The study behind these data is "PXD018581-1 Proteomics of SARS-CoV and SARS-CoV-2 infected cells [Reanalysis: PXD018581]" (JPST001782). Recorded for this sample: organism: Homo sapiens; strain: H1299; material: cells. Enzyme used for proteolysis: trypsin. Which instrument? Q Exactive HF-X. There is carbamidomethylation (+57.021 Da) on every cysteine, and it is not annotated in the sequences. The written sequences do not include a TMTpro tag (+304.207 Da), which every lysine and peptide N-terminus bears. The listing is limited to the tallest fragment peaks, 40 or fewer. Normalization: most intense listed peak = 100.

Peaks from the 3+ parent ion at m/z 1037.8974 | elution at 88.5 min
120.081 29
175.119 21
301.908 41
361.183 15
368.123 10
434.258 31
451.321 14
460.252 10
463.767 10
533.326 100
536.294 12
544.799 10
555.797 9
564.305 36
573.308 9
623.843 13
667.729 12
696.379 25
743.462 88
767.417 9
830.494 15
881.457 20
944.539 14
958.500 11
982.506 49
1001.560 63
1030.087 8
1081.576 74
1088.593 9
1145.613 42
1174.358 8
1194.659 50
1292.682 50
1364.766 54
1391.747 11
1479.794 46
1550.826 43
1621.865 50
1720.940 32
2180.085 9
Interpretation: EVPISNGSGFVVAADGLIVTNAHVVADR [confident]
PTMs: only the fixed ones
Theoretical neutral mass: 3110.6685 Da
Precursor error: +0.6 ppm
Share of listed intensity explained: 82%
Backbone bonds with an ion: 23 of 27
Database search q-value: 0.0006
Residues whose order the peaks leave open: P3-I4, G16-L17, H23-V24, A26-D27
Fragment ions:
120.081 29 immonium F
175.119 21 y1
301.908 41 n/a
361.183 15 y3
368.123 10 n/a
434.258 31 b1
451.321 14 n/a
460.252 10 y4
463.767 10 n/a
533.326 100 b2
536.294 12 n/a
544.799 10 n/a
555.797 9 n/a
564.305 36 n/a
573.308 9 n/a
623.843 13 n/a
667.729 12 n/a
696.379 25 y6
743.462 88 b4
767.417 9 y7
830.494 15 b5
881.457 20 y8
944.539 14 b6
958.500 11 n/a
982.506 49 y9
1001.560 63 b7
1030.087 8 n/a
1081.576 74 y10
1088.593 9 b8
1145.613 42 b9
1174.358 8 n/a
1194.659 50 y11
1292.682 50 b10
1364.766 54 y13
1391.747 11 b11
1479.794 46 y14
1550.826 43 y15
1621.865 50 y16
1720.940 32 y17
2180.085 9 n/a